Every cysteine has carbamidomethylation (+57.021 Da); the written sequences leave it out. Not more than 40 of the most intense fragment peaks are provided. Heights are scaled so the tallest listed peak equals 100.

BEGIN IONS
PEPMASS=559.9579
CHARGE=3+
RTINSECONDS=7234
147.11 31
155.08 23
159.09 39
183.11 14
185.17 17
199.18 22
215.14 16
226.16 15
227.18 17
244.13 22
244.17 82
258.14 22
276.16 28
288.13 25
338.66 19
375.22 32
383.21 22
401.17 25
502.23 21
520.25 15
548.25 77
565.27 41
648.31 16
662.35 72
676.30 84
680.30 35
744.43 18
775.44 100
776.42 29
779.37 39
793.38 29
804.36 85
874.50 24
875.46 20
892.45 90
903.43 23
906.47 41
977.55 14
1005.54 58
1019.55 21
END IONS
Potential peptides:
#1 DREFQQVLTWVEK, probability 0.99
Mods: none
Precursor mass error: -0.2 ppm
Share of listed intensity explained: 50%
Bond coverage: 8 of 12
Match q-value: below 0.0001
Measured neutral mass: 1676.852 Da
Residues whose order the peaks leave open: D1-F4, T9-W10
Fragment assignments: 147.11 y1+; 159.09 imm(W); 215.14 internal LT; 258.14 y2-H2O+; 276.16 y2+; 288.13 internal TW; 338.66 b5++; 375.22 y3+; 520.25 a4+; 548.25 b4+; 648.31 a5+; 662.35 y5+; 676.30 b5+; 775.44 y6+; 804.36 b6+; 874.50 y7+; 903.43 b7+

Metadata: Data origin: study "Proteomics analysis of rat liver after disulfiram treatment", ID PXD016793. The origin of the sample is Rattus norvegicus. Experimental condition: strain: Sprague-Dawley; material: liver; treatment: disulfiram; dose: 100 mg/kg body weight; medium: standard diet; time: 12 weeks. Digestion: trypsin. MS instrument: Q Exactive | fragmentation: HCD.